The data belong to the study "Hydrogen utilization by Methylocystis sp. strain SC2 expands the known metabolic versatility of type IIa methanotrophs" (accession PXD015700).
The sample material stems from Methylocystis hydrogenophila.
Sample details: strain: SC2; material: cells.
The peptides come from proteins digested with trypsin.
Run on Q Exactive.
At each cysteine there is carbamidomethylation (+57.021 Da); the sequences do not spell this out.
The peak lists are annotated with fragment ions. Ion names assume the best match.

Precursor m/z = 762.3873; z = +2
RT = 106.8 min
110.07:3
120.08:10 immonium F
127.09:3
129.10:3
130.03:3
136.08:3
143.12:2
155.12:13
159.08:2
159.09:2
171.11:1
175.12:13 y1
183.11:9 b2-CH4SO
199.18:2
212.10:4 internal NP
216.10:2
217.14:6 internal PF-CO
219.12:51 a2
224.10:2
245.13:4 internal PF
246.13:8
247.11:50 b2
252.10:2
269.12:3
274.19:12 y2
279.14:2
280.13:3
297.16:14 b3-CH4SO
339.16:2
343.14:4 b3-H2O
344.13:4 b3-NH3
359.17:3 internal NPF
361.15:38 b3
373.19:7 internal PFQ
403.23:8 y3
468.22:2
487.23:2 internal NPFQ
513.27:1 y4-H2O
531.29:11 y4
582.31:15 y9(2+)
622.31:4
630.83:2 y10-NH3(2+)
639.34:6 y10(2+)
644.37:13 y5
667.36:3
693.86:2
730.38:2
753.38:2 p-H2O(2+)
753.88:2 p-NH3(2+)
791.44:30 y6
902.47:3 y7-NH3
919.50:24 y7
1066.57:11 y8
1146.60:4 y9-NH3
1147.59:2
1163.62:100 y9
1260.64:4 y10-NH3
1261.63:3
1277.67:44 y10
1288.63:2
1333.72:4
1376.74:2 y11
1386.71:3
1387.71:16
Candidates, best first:
1) M[Oxidation]VNPFQFLQEVR (prob. 99%)
Chemical formula: C69H106N18O19S | Calculated mass: 1522.7602 Da | Precursor error: -0.1 ppm | Explained intensity: 83% | Cleavages seen: 11 of 11 | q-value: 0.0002 | Protein: Protein translocase subunit SecE (secE, A0A3G8MAY3) | Residues: 1-12 | Precursor neutral mass: 1522.760 Da